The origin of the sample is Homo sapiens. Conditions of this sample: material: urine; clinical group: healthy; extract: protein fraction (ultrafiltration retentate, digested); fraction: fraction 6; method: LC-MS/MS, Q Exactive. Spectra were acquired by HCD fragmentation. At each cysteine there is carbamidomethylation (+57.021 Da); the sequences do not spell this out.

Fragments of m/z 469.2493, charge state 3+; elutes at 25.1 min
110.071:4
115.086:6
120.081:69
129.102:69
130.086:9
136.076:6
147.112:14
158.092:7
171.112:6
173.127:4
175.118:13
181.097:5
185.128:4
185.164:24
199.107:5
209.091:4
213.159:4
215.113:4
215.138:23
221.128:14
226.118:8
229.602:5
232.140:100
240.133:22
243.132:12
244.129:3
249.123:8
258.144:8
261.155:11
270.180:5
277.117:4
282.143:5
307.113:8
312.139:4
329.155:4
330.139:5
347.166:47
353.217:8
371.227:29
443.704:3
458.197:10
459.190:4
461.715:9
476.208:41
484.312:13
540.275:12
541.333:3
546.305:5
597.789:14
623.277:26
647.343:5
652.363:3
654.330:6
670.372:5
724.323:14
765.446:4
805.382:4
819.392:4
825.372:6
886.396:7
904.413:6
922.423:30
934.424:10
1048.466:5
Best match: IEKIPTTFEN[Deamidated]GR [0.99]
Elemental formula: C62H100N16O21
Calculated monoisotopic mass: 1404.7249 Da
Matched intensity: 67%
Cleavages seen: 10 of 11
Source protein: Apolipoprotein D (APOD, P05090)
Position in protein: 49-60
Neutral mass: 1404.726 Da
Fragment assignments: [(120.081, "imm(F)"), (158.092, "y1-17"), (171.112, "internal-PT-28"), (175.118, "y1"), (181.097, "internal-PT-18"), (199.107, "internal-PT"), (215.113, "y2-17"), (215.138, "a2"), (221.128, "internal-TF-28"), (229.602, "y4-18(2+)"), (232.140, "y2"), (240.133, "internal-EK-18"), (243.132, "b2"), (249.123, "internal-TF"), (258.144, "internal-EK"), (277.117, "internal-FE"), (312.139, "y5(2+)"), (329.155, "y3-18"), (330.139, "y3-17"), (347.166, "y3"), (353.217, "b3-18"), (371.227, "b3"), (458.197, "y4-18"), (461.715, "y8(2+)"), (476.208, "y4"), (484.312, "b4"), (623.277, "y5"), (724.323, "y6"), (765.446, "b7-18"), (825.372, "y7"), (904.413, "y8-18"), (922.423, "y8")]